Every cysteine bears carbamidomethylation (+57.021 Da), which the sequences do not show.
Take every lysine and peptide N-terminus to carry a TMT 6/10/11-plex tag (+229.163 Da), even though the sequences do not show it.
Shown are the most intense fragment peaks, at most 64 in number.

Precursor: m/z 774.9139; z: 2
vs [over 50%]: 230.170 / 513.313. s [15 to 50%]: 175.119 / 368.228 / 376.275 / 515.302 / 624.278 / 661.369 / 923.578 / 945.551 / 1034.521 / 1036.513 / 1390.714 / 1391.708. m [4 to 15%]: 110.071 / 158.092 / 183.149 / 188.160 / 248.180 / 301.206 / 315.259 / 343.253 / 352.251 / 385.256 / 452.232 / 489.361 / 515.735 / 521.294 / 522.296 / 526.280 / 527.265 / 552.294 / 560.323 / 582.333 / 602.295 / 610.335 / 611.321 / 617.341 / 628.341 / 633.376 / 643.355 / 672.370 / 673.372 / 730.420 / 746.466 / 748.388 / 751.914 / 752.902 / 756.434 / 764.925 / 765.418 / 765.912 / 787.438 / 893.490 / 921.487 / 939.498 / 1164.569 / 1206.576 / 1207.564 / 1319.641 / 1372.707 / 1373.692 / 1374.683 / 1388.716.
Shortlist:
#1 IGDGTTFN[Deamidated]GAPIR [high]
Elemental formula: C65[13C]4H110N17[15N]O22; Bond coverage: 7 of 12; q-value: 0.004; Residues the ladder does not order: G2-D3, G4-T5, T6-F7, G9-A10, P11-I12
What each peak is:
175.119,y(1)
385.256,y(3)
513.313,y(5)
628.341,y(6)
1034.521,y(10)
1206.576,y(12)
343.253,b(1)
515.302,b(3)
673.372,b(5)
921.487,b(7)
1036.513,b(8)
1164.569,b(10)
158.092,y(1)-NH3
368.228,y(3)-NH3
315.259,a(1)
893.490,a(7)
765.912,parent-H2O^2+
230.170,intact tag

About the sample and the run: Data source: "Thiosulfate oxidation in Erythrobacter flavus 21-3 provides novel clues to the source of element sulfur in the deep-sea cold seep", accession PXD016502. Material from Qipengyuania flava was analysed. Sample conditions: strain: 21-3; genome: CP032228; material: cells; genotype: wild type; medium: 2216E marine broth in artificial seawater. Digest: trypsin. Instrument: Q Exactive Plus (fragmentation by HCD).